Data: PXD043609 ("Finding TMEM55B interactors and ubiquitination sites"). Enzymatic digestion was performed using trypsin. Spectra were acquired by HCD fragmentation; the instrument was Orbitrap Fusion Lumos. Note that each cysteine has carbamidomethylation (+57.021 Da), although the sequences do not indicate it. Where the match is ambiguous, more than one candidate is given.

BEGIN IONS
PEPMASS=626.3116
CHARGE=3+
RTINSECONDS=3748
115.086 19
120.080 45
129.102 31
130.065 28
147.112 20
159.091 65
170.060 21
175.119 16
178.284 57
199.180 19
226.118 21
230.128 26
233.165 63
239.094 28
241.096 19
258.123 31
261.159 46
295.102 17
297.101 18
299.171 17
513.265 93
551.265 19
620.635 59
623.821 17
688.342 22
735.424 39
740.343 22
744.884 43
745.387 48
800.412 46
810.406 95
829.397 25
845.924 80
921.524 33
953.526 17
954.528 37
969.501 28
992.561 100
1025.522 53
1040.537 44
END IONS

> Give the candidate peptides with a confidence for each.
WAMLEQIRNPSPCFK, secure, 99%

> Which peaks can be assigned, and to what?
F immonium 120.080; y1-H2O 129.102; y1 147.112; W immonium 159.091; a2 230.128; b2 258.123; y4 551.265; precursor-NH3³⁺ 620.635; y10²⁺ 623.821; y11²⁺ 688.342; y12²⁺ 744.884; y12²⁺+i 745.387; y13²⁺ 810.406; y14²⁺ 845.924

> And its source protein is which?
Dual E2 ubiquitin-conjugating enzyme/E3 ubiquitin-protein ligase BIRC6 (BIRC6, Q9NR09), residues 4738 to 4752.